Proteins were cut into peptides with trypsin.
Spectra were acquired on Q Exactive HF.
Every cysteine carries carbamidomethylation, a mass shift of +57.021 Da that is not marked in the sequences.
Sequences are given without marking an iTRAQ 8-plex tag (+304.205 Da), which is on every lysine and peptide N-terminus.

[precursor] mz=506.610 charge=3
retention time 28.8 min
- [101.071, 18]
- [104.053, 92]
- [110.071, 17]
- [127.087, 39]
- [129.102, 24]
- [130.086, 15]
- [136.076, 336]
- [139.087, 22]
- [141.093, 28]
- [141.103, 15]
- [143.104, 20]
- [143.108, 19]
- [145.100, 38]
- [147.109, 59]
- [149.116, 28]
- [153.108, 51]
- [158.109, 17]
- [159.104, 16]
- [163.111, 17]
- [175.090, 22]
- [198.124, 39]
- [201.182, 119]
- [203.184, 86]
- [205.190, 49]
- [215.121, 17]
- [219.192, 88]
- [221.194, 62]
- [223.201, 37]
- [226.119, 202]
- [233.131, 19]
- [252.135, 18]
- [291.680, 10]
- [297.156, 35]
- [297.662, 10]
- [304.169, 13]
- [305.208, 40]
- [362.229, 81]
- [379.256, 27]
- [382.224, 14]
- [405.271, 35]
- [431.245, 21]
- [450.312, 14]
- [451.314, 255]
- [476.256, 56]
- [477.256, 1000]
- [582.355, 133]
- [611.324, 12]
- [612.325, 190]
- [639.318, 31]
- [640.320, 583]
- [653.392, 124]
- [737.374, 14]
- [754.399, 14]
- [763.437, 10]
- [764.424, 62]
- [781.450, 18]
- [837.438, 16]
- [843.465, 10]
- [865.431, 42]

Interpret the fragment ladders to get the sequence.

In neutral form, the 3+ precursor at m/z 506.610 has a mass of 1516.808 Da.

From a start of water plus a proton (19.018), the y ions read from the C-terminal end:
y1 451.314: +432.296 = K(+304.21)
y2 582.355: +131.041 = M
y3 653.392: +71.037 = A
y4 781.450: +128.058 = Q
What remains between the final y ion and the whole peptide (MH+)? 736.37 = an open gap

b ladder (N-terminus first), start = proton (1.007):
b1 362.229: +361.222 = G with the terminal +304.21
b2 477.256: +115.027 = D
b3 640.320: +163.064 = Y
b4 737.374: +97.054 = P
b5 865.431: +128.057 = Q
From the last b ion up to MH+ less water: 634.37 = an open gap

The spectrum matches GDYPQAMK, whose calculated mass is 1516.817 Da.

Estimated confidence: confident, 99%
Ions assigned:
Imm-Q 101.071
Imm-M 104.053
Imm-Y 136.076
internal-PQ-CO 198.124
internal-PQ 226.119
y2(2+) 291.680
internal-PQA 297.156
tag ion 305.208
b1 362.229
y5-NH3(2+) 431.245
y1 451.314
b2 477.256
y2 582.355
a3 612.325
b3 640.320
y3 653.392
b4 737.374
y4-H2O 763.437
y4-NH3 764.424
y4 781.450
a5 837.438
b5 865.431